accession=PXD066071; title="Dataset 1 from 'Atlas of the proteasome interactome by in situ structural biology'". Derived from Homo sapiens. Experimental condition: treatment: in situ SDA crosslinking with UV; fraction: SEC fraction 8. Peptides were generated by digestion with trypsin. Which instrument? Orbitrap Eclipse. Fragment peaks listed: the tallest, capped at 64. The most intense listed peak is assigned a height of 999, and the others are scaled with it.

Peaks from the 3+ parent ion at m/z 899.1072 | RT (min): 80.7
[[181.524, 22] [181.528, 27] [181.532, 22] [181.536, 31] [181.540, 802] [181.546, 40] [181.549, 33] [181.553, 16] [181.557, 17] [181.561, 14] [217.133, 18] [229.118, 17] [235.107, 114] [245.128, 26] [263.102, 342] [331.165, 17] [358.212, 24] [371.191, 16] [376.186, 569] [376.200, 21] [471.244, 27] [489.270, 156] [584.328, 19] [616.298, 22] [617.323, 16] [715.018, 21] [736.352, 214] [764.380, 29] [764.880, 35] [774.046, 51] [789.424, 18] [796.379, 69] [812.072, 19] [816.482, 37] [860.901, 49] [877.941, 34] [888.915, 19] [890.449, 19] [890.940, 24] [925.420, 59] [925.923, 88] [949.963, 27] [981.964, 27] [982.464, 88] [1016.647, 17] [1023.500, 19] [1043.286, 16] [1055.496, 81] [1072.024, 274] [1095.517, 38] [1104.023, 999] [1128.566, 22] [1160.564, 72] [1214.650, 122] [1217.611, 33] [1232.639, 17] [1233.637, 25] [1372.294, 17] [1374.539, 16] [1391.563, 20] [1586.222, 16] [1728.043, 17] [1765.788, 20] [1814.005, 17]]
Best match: DFLLPFLEEPM[Oxidation]DTEADLQFRPR [0.90]
Mass error: -0.1 ppm
Cleavages seen: 10 of 21
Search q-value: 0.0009
Protein match: 26S proteasome non-ATPase regulatory subunit 3 (PSMD3, O43242)
Peaks accounted for: 816.48 = y6, 1232.64 = y10, 796.38 = y13 2+ +PM[Oxidation]D, 860.90 = y14 2+ +E, 925.42 = y15 2+ +E, 981.96 = y16 2+ +L, 1055.50 = y17 2+ +F, 1104.02 = y18 2+ +P, 1160.56 = y19 2+ +L, 774.05 = y19 3+, 263.10 = b2 +DF, 376.19 = b3 +L, 489.27 = b4 +L, 764.38 = y13-CH4SO 2+, 949.96 = y16-CH4SO 2+, 1023.50 = y17-CH4SO 2+, 1072.02 = y18-CH4SO 2+, 1095.52 = y18-NH3 2+, 1128.57 = y19-CH4SO 2+, 235.11 = a2, 217.13 = internal-PF-CO, 229.12 = internal-DL, 245.13 = internal-PF, 358.21 = internal-LPF, 616.30 = internal-PFLEE, 764.88 = y13-CH4SO 2+ M+1, 925.92 = y15 2+ M+1, 1233.64 = y10 M+1